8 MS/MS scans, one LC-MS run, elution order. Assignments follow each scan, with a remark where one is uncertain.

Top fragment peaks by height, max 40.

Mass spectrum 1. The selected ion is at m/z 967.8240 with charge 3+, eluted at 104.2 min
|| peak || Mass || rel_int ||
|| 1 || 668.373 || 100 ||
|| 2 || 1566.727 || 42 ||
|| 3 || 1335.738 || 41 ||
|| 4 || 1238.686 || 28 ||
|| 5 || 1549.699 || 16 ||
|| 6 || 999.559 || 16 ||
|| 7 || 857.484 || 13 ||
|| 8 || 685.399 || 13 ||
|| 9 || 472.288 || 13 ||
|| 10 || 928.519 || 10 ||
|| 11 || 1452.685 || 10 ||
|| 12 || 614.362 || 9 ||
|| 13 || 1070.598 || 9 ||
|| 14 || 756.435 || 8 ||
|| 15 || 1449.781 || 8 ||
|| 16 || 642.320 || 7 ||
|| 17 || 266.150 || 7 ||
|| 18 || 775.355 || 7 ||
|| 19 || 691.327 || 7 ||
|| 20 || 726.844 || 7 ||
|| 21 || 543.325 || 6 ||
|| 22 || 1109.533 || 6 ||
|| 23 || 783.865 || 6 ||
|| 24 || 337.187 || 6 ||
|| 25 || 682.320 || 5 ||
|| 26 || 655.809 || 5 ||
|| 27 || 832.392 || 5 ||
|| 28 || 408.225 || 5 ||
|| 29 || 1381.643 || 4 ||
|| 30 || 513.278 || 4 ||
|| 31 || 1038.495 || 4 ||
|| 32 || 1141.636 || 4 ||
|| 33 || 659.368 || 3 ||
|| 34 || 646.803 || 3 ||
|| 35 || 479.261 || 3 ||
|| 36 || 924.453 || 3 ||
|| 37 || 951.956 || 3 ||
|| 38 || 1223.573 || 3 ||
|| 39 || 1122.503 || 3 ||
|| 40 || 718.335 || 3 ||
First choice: none found

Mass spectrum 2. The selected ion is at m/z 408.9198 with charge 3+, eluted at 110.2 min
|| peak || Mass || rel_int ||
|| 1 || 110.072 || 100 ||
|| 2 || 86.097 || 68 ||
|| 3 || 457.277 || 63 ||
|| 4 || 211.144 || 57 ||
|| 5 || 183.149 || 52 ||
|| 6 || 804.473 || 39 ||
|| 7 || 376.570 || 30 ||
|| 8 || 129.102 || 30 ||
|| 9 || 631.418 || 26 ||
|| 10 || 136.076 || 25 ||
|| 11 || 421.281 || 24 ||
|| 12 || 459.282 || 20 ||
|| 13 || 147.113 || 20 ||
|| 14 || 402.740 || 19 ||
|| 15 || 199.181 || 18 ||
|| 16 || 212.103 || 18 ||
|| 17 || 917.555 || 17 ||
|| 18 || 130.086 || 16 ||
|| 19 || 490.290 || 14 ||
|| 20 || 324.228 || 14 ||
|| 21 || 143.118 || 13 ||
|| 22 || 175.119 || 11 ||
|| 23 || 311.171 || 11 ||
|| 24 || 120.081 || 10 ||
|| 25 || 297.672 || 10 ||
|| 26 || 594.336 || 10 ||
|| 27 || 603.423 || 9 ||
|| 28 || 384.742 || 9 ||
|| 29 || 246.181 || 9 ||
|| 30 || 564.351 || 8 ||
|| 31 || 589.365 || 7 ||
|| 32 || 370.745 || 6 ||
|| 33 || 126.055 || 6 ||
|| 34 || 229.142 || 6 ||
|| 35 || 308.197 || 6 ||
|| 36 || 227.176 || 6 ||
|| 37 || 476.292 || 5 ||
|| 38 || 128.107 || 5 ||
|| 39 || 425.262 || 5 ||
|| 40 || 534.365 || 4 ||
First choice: PPILPLHPNVK - almost certain
PTMs: none
Elemental formula: C59H97N15O13
Protein match: Protein clueless (clu, A1ZAB5)
Termini: one end was not made by the enzyme
Peak identities: 147.11 [y_1]; 246.18 [y_2]; 457.28 [y_4]; 229.14 [y_4^2]; 594.34 [y_5]; 297.67 [y_5^2]; 804.47 [y_7]; 402.74 [y_7^2]; 917.56 [y_8]; 459.28 [y_8^2]; 564.35 [y_10^2]; 376.57 [y_10^3]; 308.20 [b_3]; 421.28 [b_4]; 631.42 [b_6]; 384.74 [b_7^2]; 490.29 [b_9^2]; 129.10 [y_1-18]; 130.09 [y_1-17]; 603.42 [a_6]; 183.15 [int PI-28]; 199.18 [int IL-28]; 211.14 [int PI]; 212.10 [int PN]; 227.18 [int IL]; 311.17 [int PNV]; 324.23 [int PIL]; 534.37 [int PILPL]; 86.10 [L/I immonium]; 110.07 [H immonium]

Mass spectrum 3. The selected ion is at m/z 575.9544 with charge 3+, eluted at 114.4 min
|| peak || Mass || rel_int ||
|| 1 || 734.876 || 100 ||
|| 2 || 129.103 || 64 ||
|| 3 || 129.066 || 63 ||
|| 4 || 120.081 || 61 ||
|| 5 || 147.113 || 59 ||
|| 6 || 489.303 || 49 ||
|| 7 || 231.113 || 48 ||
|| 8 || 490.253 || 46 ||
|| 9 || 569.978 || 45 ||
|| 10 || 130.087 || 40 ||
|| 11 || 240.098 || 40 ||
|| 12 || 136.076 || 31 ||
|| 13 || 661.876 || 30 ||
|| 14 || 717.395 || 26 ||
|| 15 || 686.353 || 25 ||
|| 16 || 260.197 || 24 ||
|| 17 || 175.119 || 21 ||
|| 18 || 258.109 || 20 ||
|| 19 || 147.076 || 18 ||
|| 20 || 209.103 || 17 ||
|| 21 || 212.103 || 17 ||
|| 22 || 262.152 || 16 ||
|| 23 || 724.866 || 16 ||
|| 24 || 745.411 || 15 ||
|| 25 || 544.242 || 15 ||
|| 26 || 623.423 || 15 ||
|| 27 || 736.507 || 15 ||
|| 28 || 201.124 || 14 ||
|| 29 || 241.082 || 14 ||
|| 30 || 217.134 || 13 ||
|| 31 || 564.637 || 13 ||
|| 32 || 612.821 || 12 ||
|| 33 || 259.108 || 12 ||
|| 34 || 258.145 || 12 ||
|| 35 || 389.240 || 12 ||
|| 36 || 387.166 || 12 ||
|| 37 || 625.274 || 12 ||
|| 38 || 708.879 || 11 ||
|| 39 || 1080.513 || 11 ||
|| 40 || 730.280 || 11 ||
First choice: EQPFNEHVQQ(deam)VLEK - about even or EQPFNEHVQ(deam)QVLEK - about even
Too few site-determining ions to place the modification firmly.
Protein match: N(Alpha)-acetyltransferase 15/16, isoform A (Naa15-16, Q9VWI2)
Peak identities (top candidate): 147.11 [y_1]; 389.24 [y_3]; 745.41 [y_6]; 612.82 [y_10^2]; 686.35 [y_11^2]; 734.88 [y_12^2]; 490.25 [y_12^3]; 258.11 [b_2]; 129.10 [y_1-18]; 130.09 [y_1-17]; 258.15 [y_2-18]; 240.10 [b_2-18]; 241.08 [b_2-17]; 625.27 [int PFNEH]; 120.08 [F immonium]

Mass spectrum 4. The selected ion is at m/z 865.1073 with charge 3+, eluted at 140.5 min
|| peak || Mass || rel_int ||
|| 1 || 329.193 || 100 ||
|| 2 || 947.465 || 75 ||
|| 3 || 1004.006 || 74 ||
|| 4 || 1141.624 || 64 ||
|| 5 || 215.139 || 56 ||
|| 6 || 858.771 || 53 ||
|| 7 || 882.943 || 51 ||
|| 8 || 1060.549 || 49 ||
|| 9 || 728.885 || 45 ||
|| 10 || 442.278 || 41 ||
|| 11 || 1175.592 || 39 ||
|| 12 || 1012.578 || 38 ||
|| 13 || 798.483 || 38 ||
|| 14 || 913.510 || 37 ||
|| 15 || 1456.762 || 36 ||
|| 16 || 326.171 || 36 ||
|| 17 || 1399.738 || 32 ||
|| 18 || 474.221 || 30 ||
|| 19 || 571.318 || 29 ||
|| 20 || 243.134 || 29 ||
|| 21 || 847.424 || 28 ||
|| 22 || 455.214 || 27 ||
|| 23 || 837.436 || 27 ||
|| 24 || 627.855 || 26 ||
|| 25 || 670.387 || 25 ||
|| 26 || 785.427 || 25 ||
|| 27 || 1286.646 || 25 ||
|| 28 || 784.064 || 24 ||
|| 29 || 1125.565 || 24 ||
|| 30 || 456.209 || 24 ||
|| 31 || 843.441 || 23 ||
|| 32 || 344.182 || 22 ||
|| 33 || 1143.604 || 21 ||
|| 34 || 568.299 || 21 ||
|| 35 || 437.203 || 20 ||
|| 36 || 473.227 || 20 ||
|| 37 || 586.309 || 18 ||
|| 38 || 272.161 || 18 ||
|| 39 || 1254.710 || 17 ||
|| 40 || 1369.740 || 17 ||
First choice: ELTELLEASEKNQDKM(ox)LLEQSK isolated at M+1 - highly likely
PTMs: oxidation on M16
Elemental formula: C109H186N28O42S
Peak identities: 847.42 [y_14^2]; 882.94 [y_15^2]; 947.47 [y_16^2]; 1004.01 [y_17^2]; 1060.55 [y_18^2]; 1175.59 [y_20^2]; 784.06 [y_20^3]; 243.13 [b_2]; 344.18 [b_3]; 473.23 [b_4]; 586.31 [b_5]; 474.22 [y_4-17]; 326.17 [b_3-18]; 455.21 [b_4-18]; 568.30 [b_5-18]; 215.14 [a_2]; 843.44 [prec-64^3]; 858.77 [prec-18^3]

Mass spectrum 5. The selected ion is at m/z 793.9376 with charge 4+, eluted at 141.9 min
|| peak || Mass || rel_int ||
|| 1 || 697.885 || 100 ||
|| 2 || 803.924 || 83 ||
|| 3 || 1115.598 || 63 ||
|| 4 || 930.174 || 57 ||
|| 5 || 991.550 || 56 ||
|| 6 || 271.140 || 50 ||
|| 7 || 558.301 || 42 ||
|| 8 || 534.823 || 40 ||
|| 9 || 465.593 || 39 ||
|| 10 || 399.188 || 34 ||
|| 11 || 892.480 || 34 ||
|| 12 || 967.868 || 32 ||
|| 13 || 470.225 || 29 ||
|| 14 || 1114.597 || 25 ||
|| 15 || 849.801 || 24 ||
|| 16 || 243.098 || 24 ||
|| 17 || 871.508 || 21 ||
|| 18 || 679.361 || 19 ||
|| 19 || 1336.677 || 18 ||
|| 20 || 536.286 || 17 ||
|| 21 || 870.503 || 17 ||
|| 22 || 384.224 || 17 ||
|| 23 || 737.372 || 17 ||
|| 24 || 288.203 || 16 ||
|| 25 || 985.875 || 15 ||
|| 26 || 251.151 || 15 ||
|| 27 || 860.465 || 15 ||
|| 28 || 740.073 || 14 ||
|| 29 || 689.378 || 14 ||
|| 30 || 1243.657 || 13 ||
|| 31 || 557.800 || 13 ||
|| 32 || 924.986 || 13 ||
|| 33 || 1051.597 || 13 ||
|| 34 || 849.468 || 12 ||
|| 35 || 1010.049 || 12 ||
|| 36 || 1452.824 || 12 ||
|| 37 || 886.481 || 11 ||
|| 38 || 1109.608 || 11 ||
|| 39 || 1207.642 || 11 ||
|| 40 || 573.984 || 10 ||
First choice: AQALLESLKAQGLEIPDPNDKRPTRPGTR isolated at M+1 - highly likely
PTMs: none
Elemental formula: C136H231N43O44
Peak identities: 534.82 [y_9^2]; 697.89 [y_12^2]; 465.59 [y_12^3]; 803.92 [y_14^2]; 536.29 [y_14^3]; 860.47 [y_15^2]; 573.98 [y_15^3]; 924.99 [y_16^2]; 1010.05 [y_18^2]; 849.47 [y_23^3]; 892.48 [y_24^3]; 930.17 [y_25^3]; 967.87 [y_26^3]; 991.55 [y_27^3]; 271.14 [b_3]; 384.22 [b_4]; 1452.82 [b_14]; 689.38 [y_12-17^2]; 849.80 [y_23^3 iso1]

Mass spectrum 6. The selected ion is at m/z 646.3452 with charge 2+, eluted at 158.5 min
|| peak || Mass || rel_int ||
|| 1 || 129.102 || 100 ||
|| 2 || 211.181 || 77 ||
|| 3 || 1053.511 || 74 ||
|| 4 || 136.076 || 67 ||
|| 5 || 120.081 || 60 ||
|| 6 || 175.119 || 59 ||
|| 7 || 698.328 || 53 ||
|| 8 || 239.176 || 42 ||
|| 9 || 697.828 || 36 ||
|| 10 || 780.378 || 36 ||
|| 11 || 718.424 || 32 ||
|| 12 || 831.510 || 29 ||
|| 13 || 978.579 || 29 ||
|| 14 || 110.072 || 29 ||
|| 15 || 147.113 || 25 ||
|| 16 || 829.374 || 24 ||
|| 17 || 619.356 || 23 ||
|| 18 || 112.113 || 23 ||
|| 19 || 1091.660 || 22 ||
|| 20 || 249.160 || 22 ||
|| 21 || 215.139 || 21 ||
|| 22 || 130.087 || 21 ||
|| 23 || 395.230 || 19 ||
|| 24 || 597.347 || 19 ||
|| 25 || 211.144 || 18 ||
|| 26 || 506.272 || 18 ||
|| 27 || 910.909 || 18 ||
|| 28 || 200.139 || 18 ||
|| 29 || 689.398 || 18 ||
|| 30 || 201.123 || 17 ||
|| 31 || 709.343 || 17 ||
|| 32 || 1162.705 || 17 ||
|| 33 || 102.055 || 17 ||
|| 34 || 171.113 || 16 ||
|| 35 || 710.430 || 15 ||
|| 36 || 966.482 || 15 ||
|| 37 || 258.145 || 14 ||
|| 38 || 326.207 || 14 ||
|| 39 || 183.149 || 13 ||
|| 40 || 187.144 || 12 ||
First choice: (+26)-VLSSVAYFSHR - more likely than not
Peak identities: 175.12 [y_1]; 709.34 [y_5]; 780.38 [y_6]; 966.48 [y_8]; 1053.51 [y_9]; 239.18 [b_2]; 326.21 [b_3]; 395.23 [b_4-18]; 211.18 [a_2]; 171.11 [int VA]; 201.12 [int LS]; 258.15 [int SVA]; 110.07 [H immonium]; 120.08 [F immonium]; 136.08 [Y immonium]

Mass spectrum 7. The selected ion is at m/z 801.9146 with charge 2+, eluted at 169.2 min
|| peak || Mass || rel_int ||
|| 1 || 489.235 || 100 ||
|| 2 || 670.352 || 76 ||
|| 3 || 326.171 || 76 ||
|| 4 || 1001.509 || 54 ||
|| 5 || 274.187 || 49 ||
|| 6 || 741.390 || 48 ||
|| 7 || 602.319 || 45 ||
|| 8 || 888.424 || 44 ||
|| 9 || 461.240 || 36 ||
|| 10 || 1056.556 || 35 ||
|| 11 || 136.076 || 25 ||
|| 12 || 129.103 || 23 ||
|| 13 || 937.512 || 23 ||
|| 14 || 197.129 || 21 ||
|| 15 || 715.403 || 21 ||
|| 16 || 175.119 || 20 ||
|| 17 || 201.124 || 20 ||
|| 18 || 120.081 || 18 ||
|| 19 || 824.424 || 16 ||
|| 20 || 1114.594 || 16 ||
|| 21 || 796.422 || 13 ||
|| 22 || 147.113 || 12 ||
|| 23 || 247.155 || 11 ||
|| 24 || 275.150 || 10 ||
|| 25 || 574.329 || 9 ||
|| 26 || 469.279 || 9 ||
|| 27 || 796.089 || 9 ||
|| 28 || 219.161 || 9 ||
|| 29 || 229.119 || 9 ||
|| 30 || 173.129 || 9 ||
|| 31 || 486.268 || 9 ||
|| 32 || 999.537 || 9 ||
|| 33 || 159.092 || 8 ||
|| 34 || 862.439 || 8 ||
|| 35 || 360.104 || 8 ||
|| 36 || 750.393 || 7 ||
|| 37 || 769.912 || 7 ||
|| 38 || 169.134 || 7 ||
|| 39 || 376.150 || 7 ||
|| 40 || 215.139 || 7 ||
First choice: (+26)-LGEYILM(ox)APSPDVR - highly likely
PTMs: an acetaldehyde adduct on the N-terminus and oxidation on M7
Protein match: Probable ubiquitin carboxyl-terminal hydrolase FAF (faf, P55824)
Peak identities: 175.12 [y_1]; 274.19 [y_2]; 486.27 [y_4]; 670.35 [y_6]; 741.39 [y_7]; 888.42 [y_8]; 1001.51 [y_9]; 1114.59 [y_10]; 197.13 [b_2]; 326.17 [b_3]; 489.24 [b_4]; 602.32 [b_5]; 715.40 [b_6]; 862.44 [b_7]; 824.42 [y_8-64]; 937.51 [y_9-64]; 169.13 [a_2]; 461.24 [a_4]; 769.91 [prec-64^2]; 136.08 [Y immonium]

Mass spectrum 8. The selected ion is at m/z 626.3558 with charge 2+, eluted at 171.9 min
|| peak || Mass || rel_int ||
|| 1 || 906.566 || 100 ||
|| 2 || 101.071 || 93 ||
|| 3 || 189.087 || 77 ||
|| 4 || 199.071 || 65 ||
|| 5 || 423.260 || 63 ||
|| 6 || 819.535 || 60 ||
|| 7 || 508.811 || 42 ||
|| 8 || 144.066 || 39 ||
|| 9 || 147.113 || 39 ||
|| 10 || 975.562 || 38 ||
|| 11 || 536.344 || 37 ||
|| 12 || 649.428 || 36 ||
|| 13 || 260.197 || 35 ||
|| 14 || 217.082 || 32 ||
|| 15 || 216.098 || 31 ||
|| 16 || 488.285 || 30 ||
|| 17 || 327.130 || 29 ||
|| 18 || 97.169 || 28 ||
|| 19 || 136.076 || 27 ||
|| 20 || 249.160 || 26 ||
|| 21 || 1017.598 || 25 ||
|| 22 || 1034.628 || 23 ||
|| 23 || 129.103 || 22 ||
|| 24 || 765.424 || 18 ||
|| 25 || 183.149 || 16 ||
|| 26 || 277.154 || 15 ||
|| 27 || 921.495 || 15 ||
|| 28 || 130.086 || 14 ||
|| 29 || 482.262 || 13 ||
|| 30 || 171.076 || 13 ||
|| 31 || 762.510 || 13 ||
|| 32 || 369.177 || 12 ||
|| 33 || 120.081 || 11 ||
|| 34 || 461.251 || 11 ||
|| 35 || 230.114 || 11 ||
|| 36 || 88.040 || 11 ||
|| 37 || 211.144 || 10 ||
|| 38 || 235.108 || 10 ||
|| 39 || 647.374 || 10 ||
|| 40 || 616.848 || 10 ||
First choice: DTQSGLLLYLK isolated at M+1 - almost certain
PTMs: none
Elemental formula: C57H95N13O18
Peak identities: 147.11 [y_1]; 260.20 [y_2]; 423.26 [y_3]; 536.34 [y_4]; 649.43 [y_5]; 762.51 [y_6]; 819.54 [y_7]; 906.57 [y_8]; 1034.63 [y_9]; 217.08 [b_2]; 129.10 [y_1-18]; 130.09 [y_1-17]; 1017.60 [y_9-17]; 508.81 [y_9-18^2]; 199.07 [b_2-18]; 327.13 [b_3-18]; 88.04 [a_1]; 189.09 [a_2]; 616.85 [prec-18^2]; 216.10 [int QS]; 230.11 [int TQ]; 249.16 [int LY-28]; 277.15 [int LY]; 101.07 [Q immonium]; 136.08 [Y immonium]

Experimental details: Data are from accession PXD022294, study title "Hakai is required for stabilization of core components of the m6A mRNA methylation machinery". The sample was taken from Drosophila melanogaster. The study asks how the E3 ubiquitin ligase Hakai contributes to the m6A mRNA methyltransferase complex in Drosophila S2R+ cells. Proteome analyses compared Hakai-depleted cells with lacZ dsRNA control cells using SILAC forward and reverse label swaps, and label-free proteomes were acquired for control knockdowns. The sample: strain: S2R+; material: cells; genotype: control knockdown (lacZ dsRNA). Digestion of the proteins employed trypsin. How were the spectra acquired? On Q Exactive Plus, using HCD.